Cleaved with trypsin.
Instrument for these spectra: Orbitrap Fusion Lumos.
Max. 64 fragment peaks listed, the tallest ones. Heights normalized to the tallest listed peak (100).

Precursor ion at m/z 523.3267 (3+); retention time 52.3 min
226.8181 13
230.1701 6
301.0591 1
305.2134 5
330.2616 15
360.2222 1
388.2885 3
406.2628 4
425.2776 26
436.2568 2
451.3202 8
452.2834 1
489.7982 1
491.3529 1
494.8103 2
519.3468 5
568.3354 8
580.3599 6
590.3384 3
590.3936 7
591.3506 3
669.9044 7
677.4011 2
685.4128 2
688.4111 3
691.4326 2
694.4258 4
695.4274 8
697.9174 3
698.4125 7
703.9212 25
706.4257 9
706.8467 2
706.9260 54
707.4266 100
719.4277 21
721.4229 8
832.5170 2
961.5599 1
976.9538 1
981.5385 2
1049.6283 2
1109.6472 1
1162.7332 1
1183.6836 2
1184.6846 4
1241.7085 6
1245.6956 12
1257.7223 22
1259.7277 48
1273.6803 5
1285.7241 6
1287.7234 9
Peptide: (tmtpro)-TLAEIREK(tmtpro) (0.50) / (tmtpro)-TIAELREK(tmtpro) (0.50)
Leucine and isoleucine cannot be told apart here.
Fragment ions (top candidate):
305.21  whole tag
360.22  y(3)-NH3++
406.26  b(1)
425.28  y(4)++
451.32  y(1)
489.80  y(5)++
491.35  a(2)
494.81  b(6)++
519.35  b(2)
580.36  y(2)
691.43  a(4)
719.43  b(4)
832.52  b(5)
961.56  y(5)-NH3
1049.63  y(6)